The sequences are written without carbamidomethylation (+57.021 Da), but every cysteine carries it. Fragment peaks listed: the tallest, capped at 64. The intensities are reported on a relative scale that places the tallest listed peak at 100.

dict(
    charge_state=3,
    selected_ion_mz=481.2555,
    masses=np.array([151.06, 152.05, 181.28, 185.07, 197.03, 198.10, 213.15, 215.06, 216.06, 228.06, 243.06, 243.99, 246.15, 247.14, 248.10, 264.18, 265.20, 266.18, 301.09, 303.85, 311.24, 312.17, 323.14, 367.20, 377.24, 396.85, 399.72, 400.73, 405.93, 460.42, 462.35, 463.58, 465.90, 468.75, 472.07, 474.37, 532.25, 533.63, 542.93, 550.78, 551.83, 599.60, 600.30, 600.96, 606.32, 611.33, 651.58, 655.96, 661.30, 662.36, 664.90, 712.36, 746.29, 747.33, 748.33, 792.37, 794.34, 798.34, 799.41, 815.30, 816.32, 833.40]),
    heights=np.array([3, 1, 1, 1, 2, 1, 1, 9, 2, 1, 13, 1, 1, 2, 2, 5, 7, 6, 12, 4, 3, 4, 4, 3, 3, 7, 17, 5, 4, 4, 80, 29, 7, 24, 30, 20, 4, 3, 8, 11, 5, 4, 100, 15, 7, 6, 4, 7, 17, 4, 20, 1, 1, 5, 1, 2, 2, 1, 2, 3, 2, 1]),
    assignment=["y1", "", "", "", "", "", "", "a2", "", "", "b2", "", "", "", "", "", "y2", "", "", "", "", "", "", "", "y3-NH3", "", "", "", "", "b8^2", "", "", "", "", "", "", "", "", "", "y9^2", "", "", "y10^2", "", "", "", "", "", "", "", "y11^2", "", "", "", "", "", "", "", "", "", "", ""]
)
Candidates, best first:
#1 LEVQATDR(+6)EENK(+4) (prob. 0.99)
Chemical formula: C52[13C]6H94[2H]4N18O24 | Calculated mass: 1440.7454 Da | Matched intensity: 31% | Bonds covered: 6 of 11 | Protein match: DNA topoisomerase 1 (TOP1, P11387) | Protein's organism: Homo sapiens | Precursor neutral mass: 1440.745 Da | Stretches of unproven order: Q4-R8

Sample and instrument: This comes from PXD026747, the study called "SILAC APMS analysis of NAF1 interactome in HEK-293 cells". Sample source (organism): Homo sapiens. For digestion, trypsin was used. Instrument used: LTQ Orbitrap Elite. Fragment masses are of low resolution, good to about 0.5 m/z.